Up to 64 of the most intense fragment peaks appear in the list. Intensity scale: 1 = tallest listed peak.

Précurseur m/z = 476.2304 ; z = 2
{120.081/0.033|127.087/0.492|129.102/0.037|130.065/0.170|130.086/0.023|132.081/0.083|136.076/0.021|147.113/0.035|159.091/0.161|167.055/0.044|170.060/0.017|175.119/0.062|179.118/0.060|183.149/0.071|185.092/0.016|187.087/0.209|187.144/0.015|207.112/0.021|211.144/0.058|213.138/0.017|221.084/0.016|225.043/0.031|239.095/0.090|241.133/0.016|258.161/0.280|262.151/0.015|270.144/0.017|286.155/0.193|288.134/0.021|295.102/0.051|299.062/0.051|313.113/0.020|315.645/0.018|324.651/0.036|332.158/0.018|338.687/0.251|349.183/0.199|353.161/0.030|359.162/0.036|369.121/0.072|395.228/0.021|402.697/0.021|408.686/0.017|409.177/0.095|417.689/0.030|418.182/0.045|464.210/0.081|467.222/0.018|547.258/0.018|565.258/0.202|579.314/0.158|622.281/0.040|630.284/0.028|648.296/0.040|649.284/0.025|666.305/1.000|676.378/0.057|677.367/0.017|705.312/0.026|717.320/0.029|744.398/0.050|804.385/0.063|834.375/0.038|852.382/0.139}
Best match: VWTTDSSR
ID confidence: 0.99
Modifications: none
Calculated monoisotopic mass: 950.4458 Da
Mass error: +0.5 ppm
Share of listed intensity explained: 49%
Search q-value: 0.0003
Organism: Marchantia polymorpha
Order not shown by the fragments: none
Assignments: 666.305: y6+, 258.161: a2+, 565.258: y5+, 349.183: y3+, 286.155: b2+, 159.091: immonium W, 852.382: y7+, 464.210: y4+, 175.119: y1+, 418.182: y7-NH3++, 648.296: y6-H2O+, 834.375: y7-H2O+, 324.651: y6-H2O++, 417.689: y7-H2O++, 649.284: y6-NH3+, 288.134: internal WT, 467.222: parent-H2O++, 332.158: y3-NH3+, 262.151: y2+

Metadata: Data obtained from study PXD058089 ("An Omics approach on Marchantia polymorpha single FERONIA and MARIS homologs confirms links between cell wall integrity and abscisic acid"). In terms of species, the sample is from Marchantia polymorpha. The protein sample was treated with trypsin for digestion. MS instrument: Q Exactive Plus | fragmentation: HCD.